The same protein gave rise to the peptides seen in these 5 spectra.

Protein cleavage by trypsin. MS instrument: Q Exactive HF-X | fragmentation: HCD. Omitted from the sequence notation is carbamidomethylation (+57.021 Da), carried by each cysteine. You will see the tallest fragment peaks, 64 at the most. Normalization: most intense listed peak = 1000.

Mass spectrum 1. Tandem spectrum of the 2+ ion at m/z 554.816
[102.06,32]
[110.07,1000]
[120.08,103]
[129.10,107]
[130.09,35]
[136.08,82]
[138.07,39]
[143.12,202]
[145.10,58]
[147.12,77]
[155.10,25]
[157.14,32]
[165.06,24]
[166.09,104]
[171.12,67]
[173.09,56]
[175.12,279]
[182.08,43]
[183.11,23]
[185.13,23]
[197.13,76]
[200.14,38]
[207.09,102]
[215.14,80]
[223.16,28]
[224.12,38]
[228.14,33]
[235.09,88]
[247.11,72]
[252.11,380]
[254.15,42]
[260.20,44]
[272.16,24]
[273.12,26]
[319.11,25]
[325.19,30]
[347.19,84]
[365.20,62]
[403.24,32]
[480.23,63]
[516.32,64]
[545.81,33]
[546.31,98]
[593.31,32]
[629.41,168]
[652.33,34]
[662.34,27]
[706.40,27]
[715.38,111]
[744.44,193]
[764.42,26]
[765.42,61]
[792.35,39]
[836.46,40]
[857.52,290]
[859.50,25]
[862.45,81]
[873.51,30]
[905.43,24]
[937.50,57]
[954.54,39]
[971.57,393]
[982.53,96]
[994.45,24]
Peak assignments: 175.12 -> y1, 403.24 -> y3, 516.32 -> y4, 629.41 -> y5, 744.44 -> y6, 857.52 -> y7, 971.57 -> y8, 252.11 -> b2, 365.20 -> b3, 480.23 -> b4, 593.31 -> b5, 706.40 -> b6, 273.12 -> y2-NH3, 954.54 -> y8-NH3, 235.09 -> b2-NH3, 347.19 -> b3-H2O, 224.12 -> a2, 545.81 -> prec-H2O++, 546.31 -> prec-NH3++, 200.14 -> internal-NI-CO, 228.14 -> internal-NI, 110.07 -> imm H
Best hit: HNIDIIIDR - near certain, 99%

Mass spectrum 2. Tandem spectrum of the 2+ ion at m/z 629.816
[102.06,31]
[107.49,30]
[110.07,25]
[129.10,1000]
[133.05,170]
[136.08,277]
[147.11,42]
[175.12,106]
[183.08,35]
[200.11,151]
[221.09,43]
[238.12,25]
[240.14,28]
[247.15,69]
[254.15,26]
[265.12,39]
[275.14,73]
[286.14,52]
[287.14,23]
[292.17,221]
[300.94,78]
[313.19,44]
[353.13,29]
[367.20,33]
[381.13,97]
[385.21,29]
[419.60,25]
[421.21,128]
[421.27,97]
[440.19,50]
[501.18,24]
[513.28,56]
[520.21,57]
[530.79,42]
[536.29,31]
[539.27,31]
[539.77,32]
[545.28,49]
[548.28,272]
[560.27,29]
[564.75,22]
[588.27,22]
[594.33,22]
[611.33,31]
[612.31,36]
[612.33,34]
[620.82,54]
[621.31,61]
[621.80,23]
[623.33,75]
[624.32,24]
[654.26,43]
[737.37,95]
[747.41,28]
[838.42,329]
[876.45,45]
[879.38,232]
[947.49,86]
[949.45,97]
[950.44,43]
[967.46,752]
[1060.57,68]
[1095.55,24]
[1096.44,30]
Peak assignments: 175.12 -> y1, 536.29 -> y4, 623.33 -> y5, 737.37 -> y6, 838.42 -> y7, 967.46 -> y8, 1095.55 -> y9, 548.28 -> y9++, 292.17 -> b2, 949.45 -> y8-H2O, 950.44 -> y8-NH3, 539.27 -> y9-H2O++, 539.77 -> y9-NH3++, 275.14 -> b2-NH3, 621.31 -> prec-NH3++, 247.15 -> internal-FV, 102.06 -> imm E, 136.08 -> imm Y
Best hit: YKETNSDFVR - near certain, 99%
Probable second peptide in the scan: AQIAEESDRLK (2+, m/z 630.34): 147.11 -> y1, 200.11 -> b2, 313.19 -> b3, 513.28 -> b5, 747.41 -> y6, 876.45 -> y7, 947.49 -> y8

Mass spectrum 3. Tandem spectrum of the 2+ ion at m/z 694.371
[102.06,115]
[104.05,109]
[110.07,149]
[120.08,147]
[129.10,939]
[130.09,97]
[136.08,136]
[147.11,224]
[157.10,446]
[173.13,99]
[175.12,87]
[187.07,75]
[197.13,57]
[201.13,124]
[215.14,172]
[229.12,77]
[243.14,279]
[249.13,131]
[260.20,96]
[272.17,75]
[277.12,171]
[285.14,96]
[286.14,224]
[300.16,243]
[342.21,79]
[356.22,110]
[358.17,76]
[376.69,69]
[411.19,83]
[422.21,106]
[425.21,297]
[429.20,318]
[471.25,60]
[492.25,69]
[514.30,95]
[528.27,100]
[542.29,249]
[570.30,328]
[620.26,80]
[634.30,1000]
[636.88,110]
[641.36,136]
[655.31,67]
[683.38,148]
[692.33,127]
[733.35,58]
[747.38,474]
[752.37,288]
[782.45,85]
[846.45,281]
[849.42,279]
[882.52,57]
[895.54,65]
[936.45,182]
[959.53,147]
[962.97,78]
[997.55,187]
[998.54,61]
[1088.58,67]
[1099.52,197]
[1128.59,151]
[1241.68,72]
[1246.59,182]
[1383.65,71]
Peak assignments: 147.11 -> y1, 422.21 -> y3, 634.30 -> y5, 747.38 -> y6, 846.45 -> y7, 959.53 -> y8, 1088.58 -> y9, 187.07 -> b2, 300.16 -> b3, 429.20 -> b4, 542.29 -> b5, 641.36 -> b6, 129.10 -> y1-H2O, 130.09 -> y1-NH3, 570.30 -> y5-CH4SO, 683.38 -> y6-CH4SO, 782.45 -> y7-CH4SO, 895.54 -> y8-CH4SO, 411.19 -> b4-H2O, 272.17 -> a3, 514.30 -> a5, 342.21 -> internal-ELV, 356.22 -> internal-IEL, 358.17 -> internal-DIE, 471.25 -> internal-DIEL, 102.06 -> imm E, 104.05 -> imm M
Best hit: ADIELVIPDM[Oxidation]QK - near certain, 99%

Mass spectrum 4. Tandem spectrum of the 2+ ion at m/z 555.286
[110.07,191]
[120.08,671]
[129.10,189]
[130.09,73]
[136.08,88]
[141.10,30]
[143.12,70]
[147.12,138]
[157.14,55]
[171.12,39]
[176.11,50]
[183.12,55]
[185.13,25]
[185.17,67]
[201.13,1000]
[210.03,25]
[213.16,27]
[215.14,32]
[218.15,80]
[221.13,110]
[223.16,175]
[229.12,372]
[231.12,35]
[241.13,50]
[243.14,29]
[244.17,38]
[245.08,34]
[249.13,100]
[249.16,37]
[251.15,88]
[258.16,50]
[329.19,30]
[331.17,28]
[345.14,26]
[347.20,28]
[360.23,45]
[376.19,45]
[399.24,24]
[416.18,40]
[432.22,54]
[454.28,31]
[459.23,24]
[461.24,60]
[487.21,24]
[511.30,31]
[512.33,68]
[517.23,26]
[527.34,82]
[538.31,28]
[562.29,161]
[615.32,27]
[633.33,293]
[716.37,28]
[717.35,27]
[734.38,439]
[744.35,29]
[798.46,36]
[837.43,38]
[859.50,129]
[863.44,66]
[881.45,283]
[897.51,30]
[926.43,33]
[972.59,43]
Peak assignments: 147.12 -> y1, 218.15 -> y2, 347.20 -> y3, 461.24 -> y4, 562.29 -> y5, 633.33 -> y6, 734.38 -> y7, 881.45 -> y8, 229.12 -> b2, 376.19 -> b3, 129.10 -> y1-H2O, 130.09 -> y1-NH3, 329.19 -> y3-H2O, 615.32 -> y6-H2O, 716.37 -> y7-H2O, 717.35 -> y7-NH3, 863.44 -> y8-H2O, 432.22 -> y8-H2O++, 459.23 -> b4-H2O, 201.13 -> a2, 221.13 -> internal-FT-CO, 231.12 -> internal-FT-H2O, 249.13 -> internal-FT, 345.14 -> internal-TNE, 416.18 -> internal-ATNE, 120.08 -> imm F
Best hit: DLFTATNEAK - near certain, 99%

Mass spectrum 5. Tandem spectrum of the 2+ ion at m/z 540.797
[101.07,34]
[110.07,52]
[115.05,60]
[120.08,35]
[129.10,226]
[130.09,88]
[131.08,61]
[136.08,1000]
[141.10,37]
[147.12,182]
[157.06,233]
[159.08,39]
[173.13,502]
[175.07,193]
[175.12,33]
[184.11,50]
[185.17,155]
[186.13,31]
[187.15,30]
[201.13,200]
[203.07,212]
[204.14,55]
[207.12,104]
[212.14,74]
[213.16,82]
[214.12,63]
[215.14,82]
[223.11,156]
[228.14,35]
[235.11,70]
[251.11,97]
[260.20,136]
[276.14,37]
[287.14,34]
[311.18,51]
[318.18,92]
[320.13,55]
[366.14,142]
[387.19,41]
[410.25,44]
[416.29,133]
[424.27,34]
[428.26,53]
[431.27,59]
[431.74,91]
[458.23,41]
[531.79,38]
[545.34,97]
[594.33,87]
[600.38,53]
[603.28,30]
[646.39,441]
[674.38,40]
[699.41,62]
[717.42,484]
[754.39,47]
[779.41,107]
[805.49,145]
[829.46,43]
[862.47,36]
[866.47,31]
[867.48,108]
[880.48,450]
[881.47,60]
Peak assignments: 147.12 -> y1, 204.14 -> y2, 318.18 -> y3, 431.27 -> y4, 594.33 -> y5, 779.41 -> y7, 201.13 -> b2, 129.10 -> y1-H2O, 130.09 -> y1-NH3, 186.13 -> y2-H2O, 173.13 -> a2, 531.79 -> prec-H2O++, 287.14 -> internal-TGQ, 101.07 -> imm Q, 136.08 -> imm Y
Best hit: SLTGQYLNGK - near certain, 99%

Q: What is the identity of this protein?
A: UvrABC system protein A (uvrA, A0A2X0SCH9, Brochothrix thermosphacta).

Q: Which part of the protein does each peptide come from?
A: HNIDIIIDR (201-209), ADIELVIPDMQK (289-300), YKETNSDFVR (386-395), SLTGQYLNGK (587-596), DLFTATNEAK (712-721).

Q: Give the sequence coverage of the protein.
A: They account for 51 of the protein's 956 residues (5%).